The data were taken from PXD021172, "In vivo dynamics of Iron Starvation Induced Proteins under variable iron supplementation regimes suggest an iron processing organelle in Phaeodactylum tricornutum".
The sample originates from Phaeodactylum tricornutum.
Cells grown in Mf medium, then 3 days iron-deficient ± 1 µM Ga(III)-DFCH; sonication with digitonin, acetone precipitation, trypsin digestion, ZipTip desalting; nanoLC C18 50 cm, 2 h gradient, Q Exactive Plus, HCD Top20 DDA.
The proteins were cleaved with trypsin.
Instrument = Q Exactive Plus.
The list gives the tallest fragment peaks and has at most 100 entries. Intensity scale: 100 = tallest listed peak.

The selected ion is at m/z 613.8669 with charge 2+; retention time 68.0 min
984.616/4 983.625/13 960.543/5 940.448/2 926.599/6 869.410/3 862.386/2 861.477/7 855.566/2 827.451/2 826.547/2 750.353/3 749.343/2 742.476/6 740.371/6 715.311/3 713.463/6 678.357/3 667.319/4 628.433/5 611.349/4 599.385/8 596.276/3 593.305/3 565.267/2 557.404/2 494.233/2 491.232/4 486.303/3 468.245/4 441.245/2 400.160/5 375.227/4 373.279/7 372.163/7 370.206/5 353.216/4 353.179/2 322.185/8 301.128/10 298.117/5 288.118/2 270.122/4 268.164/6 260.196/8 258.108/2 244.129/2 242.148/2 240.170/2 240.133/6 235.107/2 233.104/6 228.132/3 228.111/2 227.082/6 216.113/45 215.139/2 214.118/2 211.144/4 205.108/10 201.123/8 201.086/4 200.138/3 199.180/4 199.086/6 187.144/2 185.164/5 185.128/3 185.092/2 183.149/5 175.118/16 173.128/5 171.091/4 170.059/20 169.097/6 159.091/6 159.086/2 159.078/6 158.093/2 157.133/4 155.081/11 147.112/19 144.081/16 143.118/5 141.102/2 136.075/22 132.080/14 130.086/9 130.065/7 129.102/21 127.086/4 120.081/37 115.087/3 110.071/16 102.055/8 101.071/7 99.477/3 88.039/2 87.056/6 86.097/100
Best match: [Carbamidomethyl]-WGALNAALLLK
Posterior probability: 90%
Next best: none found
Chemical formula: C58H95N15O14; Precursor error: +0.8 ppm; Cleavages seen: 9 of 10; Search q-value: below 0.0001; Species: Phaeodactylum tricornutum; Residues whose order the peaks leave open: A7-L8
Ions assigned: 147.112 [y1+ +K] | 260.196 [y2+ +L] | 373.279 [y3+ +L] | 557.404 [y5+ +AL] | 628.433 [y6+ +A] | 742.476 [y7+ +N] | 855.566 [y8+ +L] | 926.599 [y9+ +A] | 983.625 [y10+ +G] | 301.128 [b2+ +[Carbamidomethyl]-WG] | 372.163 [b3+ +A] | 129.102 [y1-H2O+] | 130.086 [y1-NH3+] | 216.113 [a1+] | 242.148 [int(GAL)] | 370.206 [int(ALNA)] | 86.097 [imm(L/I)] | 87.056 [imm(N)] | 159.091 [imm(W)]